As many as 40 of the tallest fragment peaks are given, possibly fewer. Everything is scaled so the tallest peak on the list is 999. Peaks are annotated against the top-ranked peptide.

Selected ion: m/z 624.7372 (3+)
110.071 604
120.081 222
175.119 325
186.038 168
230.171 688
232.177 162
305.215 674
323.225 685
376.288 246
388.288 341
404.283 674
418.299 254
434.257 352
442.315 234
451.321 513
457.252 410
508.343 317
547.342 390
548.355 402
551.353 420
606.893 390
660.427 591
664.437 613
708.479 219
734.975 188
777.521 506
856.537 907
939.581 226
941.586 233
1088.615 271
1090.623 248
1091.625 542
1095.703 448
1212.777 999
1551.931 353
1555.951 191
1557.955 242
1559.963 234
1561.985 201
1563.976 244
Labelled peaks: 175.119 y1 +R; 457.252 y4 +PQG; 1212.777 y8; 606.893 y8^2; 434.257 b1 +[TMTpro]-E; 547.342 b2 +L; 660.427 b3 +L; 708.479 b7^2; 305.215 whole tag
Hits:
* [TMTpro]-ELLPLIK[TMTpro]PQGR (0.99)
Modified residues: a TMTpro tag on the N-terminus and a TMTpro tag on K7
Molecular formula: C74[13C]14H152N18[15N]4O21
Explained intensity: 27%
Protein's organism: Mus musculus
Residues whose order the peaks leave open: P4-K7, P8-G10

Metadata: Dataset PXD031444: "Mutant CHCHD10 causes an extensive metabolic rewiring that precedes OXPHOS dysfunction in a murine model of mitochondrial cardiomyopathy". In terms of species, the sample is from Mus musculus. Sample conditions: material: heart. The protease used was trypsin. Spectra from Orbitrap Fusion Lumos, fragmentation method HCD.